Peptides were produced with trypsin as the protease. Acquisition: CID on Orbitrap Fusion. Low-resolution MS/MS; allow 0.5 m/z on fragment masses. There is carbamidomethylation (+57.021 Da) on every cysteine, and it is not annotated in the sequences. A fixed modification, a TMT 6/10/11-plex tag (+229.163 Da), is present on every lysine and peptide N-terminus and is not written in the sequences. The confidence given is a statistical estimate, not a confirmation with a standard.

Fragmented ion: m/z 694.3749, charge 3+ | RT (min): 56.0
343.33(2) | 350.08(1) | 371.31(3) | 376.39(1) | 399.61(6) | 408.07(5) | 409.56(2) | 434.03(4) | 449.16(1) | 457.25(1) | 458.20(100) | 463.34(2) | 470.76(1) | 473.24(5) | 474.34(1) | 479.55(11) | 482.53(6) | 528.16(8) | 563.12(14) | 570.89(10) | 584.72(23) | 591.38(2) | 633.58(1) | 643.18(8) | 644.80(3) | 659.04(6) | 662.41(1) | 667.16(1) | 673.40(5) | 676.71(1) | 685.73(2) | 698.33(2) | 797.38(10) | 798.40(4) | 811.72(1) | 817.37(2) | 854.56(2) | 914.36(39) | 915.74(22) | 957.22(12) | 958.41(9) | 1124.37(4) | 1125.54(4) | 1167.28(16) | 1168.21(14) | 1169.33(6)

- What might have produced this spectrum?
    DGAPQVCPIPPEQSK (prob. 0.99)

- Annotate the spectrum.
  y5 = 817.37; y6 +P = 914.36; y6++ = 458.20; y8 +PI = 1124.37; y8++ = 563.12; y9++ +C = 643.18; b3 +DGA = 473.24; b5 +PQ = 698.33; b6 +V = 797.38; b7 +C = 957.22; b7++ = 479.55; b9 +PI = 1167.28; b9++ = 584.72; b3 M+1 = 474.34; b6 M+1 = 798.40; b7 M+1 = 958.41; b9 M+1 = 1168.21

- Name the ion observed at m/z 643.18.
  At m/z 643.18: y9++, corresponding to the last 9 residues (CPIPPEQSK), charge 2+.